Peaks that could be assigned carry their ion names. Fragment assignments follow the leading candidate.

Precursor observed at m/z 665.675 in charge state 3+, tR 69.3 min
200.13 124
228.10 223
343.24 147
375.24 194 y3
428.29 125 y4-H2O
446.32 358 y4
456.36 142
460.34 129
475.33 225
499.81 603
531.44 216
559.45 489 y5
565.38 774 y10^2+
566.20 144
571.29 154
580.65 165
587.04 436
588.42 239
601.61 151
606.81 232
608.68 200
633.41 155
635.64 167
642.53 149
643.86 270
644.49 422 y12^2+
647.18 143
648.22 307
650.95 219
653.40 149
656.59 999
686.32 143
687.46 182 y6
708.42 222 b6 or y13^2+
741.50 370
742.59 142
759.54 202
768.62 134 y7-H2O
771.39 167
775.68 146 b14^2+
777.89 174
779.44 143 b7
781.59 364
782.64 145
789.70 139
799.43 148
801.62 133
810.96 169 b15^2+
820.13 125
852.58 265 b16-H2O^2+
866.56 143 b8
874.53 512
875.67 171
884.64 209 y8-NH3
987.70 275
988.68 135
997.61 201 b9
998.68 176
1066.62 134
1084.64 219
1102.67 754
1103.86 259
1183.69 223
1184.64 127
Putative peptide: AVDFFQASMPDVQLATVR (almost certain, 99%)
Chemical formula: C89H139N23O27S; Calculated monoisotopic mass: 1993.9931 Da; Intensity explained: 27%; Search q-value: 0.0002; Taxon: Acidithiobacillus caldus; Measured neutral mass: 1994.003 Da

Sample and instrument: Sample: Acidithiobacillus caldus. Conditions of this sample: strain: DSM 8584; genome: GCF_000175575.2; setting: axenic continuous culture, 38 °C; medium: Mackintosh basal salt medium with 5 mM potassium tetrathionate, pH 2.0. The enzyme used for digestion was trypsin. MS instrument: LTQ Orbitrap Elite | fragmentation: CID. The fragment scans are low resolution (about ±0.5 m/z).